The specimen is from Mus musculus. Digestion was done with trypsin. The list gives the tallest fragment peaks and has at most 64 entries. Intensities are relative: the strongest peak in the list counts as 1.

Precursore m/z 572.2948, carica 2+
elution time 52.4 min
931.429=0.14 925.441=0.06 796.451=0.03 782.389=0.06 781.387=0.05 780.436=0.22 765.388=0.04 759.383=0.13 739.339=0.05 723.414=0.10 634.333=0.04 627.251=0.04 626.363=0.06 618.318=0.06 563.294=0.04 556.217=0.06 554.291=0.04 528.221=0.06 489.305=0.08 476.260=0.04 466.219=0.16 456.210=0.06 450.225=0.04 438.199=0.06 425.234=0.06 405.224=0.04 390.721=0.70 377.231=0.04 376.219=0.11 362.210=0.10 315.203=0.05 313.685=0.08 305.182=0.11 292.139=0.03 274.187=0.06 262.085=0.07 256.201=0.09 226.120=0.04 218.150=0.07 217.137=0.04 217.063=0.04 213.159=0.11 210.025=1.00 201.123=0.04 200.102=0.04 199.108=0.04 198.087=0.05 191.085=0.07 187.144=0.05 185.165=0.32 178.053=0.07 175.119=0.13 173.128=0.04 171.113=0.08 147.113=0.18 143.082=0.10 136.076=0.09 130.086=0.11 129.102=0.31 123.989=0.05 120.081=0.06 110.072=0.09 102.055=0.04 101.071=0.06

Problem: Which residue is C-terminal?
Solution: Lysine, K.

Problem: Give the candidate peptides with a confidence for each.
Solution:
1. LVC[+47.9847]GPHIASAK (0.90)

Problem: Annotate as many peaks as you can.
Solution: 110.072 (immonium H), 129.102 (y1-H2O), 130.086 (y1-NH3), 147.113 (y1), 185.165 (a2), 201.123 (y2-NH3), 213.159 (b2), 218.150 (y2), 292.139 (internal-GPH), 305.182 (y3), 313.685 (y6++), 362.210 (y7++), 376.219 (y4), 390.721 (y8++), 405.224 (internal-GPHI), 466.219 (y9++), 489.305 (y5), 563.294 (precursor-H2O++), 626.363 (y6), 723.414 (y7), 780.436 (y8), 931.429 (y9)

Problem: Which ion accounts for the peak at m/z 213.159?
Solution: That peak, m/z 213.159, is b2: the first 2 residues (LV), charge 1+.

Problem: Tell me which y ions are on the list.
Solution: y1, y2, y3, y4, y5, y6, y7, y8 and y9.

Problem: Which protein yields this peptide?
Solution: Titin (Ttn, A2ASS6), residues 9617 to 9627.